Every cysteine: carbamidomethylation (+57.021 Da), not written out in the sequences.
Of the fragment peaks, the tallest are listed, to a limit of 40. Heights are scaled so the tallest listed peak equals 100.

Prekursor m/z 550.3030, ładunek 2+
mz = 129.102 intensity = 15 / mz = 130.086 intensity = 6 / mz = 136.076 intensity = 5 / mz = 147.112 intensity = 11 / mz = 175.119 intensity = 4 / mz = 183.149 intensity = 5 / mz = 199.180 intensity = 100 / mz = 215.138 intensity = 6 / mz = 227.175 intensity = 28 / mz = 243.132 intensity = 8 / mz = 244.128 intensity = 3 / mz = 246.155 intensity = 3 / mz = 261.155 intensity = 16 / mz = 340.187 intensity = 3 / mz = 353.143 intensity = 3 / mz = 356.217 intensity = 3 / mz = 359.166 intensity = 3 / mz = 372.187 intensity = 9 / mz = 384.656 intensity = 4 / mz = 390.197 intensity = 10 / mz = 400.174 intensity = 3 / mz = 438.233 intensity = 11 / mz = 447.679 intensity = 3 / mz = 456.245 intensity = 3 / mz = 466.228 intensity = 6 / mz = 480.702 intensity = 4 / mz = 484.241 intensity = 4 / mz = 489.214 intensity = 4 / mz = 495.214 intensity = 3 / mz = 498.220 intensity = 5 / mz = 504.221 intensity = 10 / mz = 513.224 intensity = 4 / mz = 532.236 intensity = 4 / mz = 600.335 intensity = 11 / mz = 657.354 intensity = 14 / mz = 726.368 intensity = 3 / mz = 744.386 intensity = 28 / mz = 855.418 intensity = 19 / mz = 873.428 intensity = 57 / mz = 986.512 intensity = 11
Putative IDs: {"IIESGPIENK": "99%"}
Molecular formula: C48H82N12O17
Theoretical neutral mass: 1098.5921 Da
Intensity explained: 80%
Bond coverage: 8 of 9
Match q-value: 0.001
Organism: Dictyostelium discoideum
Observed mass: 1098.591 Da
Ions assigned:
129.102	y1-H2O+
130.086	y1-NH3+
147.112	y1+
199.180	a2+
215.138	int(IE-CO)
227.175	b2+
243.132	int(IE)
244.128	y2-NH3+
261.155	y2+
340.187	int(PIE)
356.217	b3+
372.187	y3-H2O+
390.197	y3+
600.335	y5+
657.354	y6+
726.368	y7-H2O+
744.386	y7+
855.418	y8-H2O+
873.428	y8+
986.512	y9+

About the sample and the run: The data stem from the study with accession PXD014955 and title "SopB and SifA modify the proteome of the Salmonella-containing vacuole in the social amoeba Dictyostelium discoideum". Species in the dataset: Dictyostelium discoideum and Salmonella enterica subsp. enterica serovar Typhimurium str. 14028S. Sample conditions: fraction: gel slice 6. Proteolysis: trypsin. The peptide ions were fragmented by HCD; the mass spectrometer was Q Exactive.